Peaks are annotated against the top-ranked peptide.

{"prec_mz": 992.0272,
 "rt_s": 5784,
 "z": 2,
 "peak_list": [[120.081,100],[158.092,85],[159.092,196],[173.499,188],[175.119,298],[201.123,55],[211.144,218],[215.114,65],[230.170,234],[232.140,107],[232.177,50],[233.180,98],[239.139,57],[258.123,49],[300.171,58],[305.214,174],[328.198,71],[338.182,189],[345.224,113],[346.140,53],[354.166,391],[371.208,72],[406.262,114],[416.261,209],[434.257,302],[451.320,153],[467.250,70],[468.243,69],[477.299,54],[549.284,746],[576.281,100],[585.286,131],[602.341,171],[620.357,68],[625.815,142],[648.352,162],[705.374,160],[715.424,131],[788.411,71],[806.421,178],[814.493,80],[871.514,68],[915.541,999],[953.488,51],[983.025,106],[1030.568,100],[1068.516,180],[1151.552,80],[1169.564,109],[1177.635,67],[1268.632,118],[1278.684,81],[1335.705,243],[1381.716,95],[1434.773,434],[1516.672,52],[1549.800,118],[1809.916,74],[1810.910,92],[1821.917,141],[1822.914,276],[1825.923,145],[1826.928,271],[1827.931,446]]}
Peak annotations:
| m/z | ion |
|---|---|
| 175.119 | y_1+ +R |
| 232.140 | y_2+ +G |
| 345.224 | y_3+ +I |
| 416.261 | y_4+ +A |
| 602.341 | y_5+ +W |
| 715.424 | y_6+ +L |
| 814.493 | y_7+ +V |
| 915.541 | y_8+ +T |
| 1030.568 | y_9+ +D |
| 1177.635 | y_10+ +F |
| 1278.684 | y_11+ +T |
| 1335.705 | y_12+ +G |
| 1434.773 | y_13+ +V |
| 1549.800 | y_14+ +D |
| 434.257 | b_1+ +[+304.2071]-E |
| 549.284 | b_2+ +D |
| 648.352 | b_3+ +V |
| 705.374 | b_4+ +G |
| 806.421 | b_5+ +T |
| 953.488 | b_6+ +F |
| 1068.516 | b_7+ +D |
| 1169.564 | b_8+ +T |
| 1268.632 | b_9+ +V |
| 1381.716 | b_10+ +L |
| 158.092 | y_1-NH3+ |
| 215.114 | y_2-NH3+ |
| 328.198 | y_3-NH3+ |
| 788.411 | b_5-H2O+ |
| 1151.552 | b_8-H2O+ |
| 406.262 | a_1+ |
| 620.357 | a_3+ |
| 983.025 | precursor-H2O++ |
| 201.123 | int TV |
| 258.123 | int WA |
| 300.171 | int LW |
| 371.208 | int LWA |
| 120.081 | F immonium |
| 159.092 | W immonium |
| 305.214 | cleaved tag |
Sequence: [+304.2071]-EDVGTFDTVLWAIGR - 99%
Mods: a TMTpro tag on the N-terminus
Molecular formula: C84[13C]7H140N20[15N]2O27
Theoretical neutral mass: 1982.0434 Da
Precursor error: -1.8 ppm
Explained intensity: 64%
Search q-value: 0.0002
Protein: Thioredoxin reductase 2, mitochondrial (Txnrd2, Q9Z0J5)
Residues: 306-320

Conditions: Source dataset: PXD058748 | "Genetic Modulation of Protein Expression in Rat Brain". The sample derives from Rattus norvegicus. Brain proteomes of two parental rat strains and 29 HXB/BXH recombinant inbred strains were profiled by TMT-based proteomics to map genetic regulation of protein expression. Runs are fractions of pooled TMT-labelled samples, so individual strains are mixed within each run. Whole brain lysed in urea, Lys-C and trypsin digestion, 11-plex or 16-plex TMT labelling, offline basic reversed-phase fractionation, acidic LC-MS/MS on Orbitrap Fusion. For digestion, trypsin was used. MS instrument: Orbitrap Fusion | fragmentation: HCD.